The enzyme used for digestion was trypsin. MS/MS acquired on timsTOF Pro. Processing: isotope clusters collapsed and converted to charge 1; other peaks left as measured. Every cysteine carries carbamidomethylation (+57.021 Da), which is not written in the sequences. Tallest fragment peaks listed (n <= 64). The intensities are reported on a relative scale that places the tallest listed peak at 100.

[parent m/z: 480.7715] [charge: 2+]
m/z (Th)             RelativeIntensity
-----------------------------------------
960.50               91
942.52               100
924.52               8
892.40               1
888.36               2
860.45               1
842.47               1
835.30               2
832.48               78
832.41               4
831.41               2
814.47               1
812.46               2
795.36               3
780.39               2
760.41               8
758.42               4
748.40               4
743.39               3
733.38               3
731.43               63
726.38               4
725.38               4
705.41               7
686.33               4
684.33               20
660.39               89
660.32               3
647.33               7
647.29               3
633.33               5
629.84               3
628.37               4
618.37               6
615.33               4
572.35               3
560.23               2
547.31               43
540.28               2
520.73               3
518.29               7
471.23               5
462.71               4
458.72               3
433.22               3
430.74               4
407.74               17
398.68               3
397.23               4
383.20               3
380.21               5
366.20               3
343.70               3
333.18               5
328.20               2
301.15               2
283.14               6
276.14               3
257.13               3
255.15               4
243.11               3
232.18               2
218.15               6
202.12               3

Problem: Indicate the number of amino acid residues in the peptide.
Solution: 9 residues.

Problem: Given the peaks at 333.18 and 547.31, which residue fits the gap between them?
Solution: The gap equals 214.13 and corresponds to lysine (K) with hydroxyisobutyrylation, which has a residue mass of 214.13.

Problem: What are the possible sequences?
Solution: GATAIK(hib)DAK (prob. 0.90)

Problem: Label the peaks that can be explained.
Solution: 218.15 = y2, 333.18 = y3, 547.31 = y4, 660.39 = y5, 731.43 = y6, 832.48 = y7, 301.15 = b4, 628.37 = b6, 743.39 = b7, 814.47 = y7-H2O, 407.74 = y7-H2O++, 283.14 = b4-H2O, 725.38 = b7-H2O, 202.12 = a3

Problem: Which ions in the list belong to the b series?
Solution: b4, b6 and b7.

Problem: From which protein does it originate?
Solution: Phosphoglycerate mutase 2 (Pgam2, O70250), residues 41 to 49.

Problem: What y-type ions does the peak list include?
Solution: y2, y3, y4, y5, y6 and y7.